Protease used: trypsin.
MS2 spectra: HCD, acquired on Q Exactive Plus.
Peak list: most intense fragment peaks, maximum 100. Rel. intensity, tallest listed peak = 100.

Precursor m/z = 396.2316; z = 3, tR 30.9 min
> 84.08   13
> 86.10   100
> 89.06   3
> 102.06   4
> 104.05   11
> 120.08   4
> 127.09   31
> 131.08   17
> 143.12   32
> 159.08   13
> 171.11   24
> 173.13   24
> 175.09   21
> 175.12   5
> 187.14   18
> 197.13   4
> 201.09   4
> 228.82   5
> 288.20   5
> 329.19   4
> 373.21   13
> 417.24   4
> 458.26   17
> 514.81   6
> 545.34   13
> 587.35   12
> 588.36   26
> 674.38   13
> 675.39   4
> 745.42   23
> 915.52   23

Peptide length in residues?
The peptide has 11 residues.

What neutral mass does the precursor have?
1185.673 Da, found by subtracting 1.00728 from the m/z and multiplying the difference by 3.

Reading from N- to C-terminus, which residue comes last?
Lysine (K).

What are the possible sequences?
#1 ASIGLAELERK | firm, 99%

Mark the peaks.
84.08 [immonium K-NH3]; 86.10 [immonium L/I]; 102.06 [immonium E]; 131.08 [a2]; 143.12 [IG-CO internal]; 159.08 [b2]; 171.11 [IG internal]; 201.09 [AE internal]; 329.19 [b4]; 373.21 [y6(2+)]; 458.26 [y8(2+)]; 514.81 [y9(2+)]; 545.34 [y4]; 674.38 [y5]; 745.42 [y6]; 915.52 [y8]

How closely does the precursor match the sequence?
Since the calculated m/z is 396.2312, the error works out to +1.0 ppm.

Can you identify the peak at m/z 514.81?
Peak m/z 514.81 -> y9(2+): the last 9 residues (IGLAELERK), charge 2+.